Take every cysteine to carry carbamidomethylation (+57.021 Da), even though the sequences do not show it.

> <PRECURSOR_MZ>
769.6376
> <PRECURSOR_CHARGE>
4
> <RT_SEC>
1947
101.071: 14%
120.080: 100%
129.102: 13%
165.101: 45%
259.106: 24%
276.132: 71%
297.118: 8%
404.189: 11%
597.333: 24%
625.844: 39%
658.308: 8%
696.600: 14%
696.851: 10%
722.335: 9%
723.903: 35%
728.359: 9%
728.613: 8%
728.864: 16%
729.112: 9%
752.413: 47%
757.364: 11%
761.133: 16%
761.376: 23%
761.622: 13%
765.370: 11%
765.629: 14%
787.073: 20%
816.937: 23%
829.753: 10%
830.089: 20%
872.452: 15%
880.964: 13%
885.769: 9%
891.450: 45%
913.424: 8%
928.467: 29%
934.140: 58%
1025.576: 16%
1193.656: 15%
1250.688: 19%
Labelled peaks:
1025.576: y9+
1193.656: y11+ +PA
597.333: y11++
1250.688: y12+ +G
625.844: y12++
723.903: y14++ +PV
752.413: y15++ +G
816.937: y16++ +E
880.964: y17++ +Q
787.073: y22+++
829.753: y23+++ +Q
872.452: y24+++ +Q
276.132: b2+ +FQ
404.189: b3+ +Q
658.308: b11++
722.335: b12++ +Q
913.424: b16++
891.450: b25+++
934.140: b26+++ +Q
129.102: y1-H2O+
259.106: b2-NH3+
765.370: p-NH3++++
101.071: immonium Q
120.080: immonium F
830.089: y23+++ 13C
Top candidate: FQQGQQGRQEQQEGPVGPAPSRPALQEK
Conf.: high
Close rivals: n/a
Chemical formula: C130H207N43O44 | Calculated monoisotopic mass: 3074.5282 Da | Precursor mass error: -2.2 ppm | Bonds covered: 14 of 27 | Organism: Homo sapiens

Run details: In terms of species, the sample is from Homo sapiens. Experimental condition: extract: whole proteome; method: triplex SILAC (light/medium/heavy), basic reversed-phase fractionation, Q Exactive; silac mix: light lenalidomide 1 uM, medium lenalidomide 10 uM, heavy DMSO; fraction: 18. Cleavage enzyme: trypsin. MS2 fragmentation method: HCD.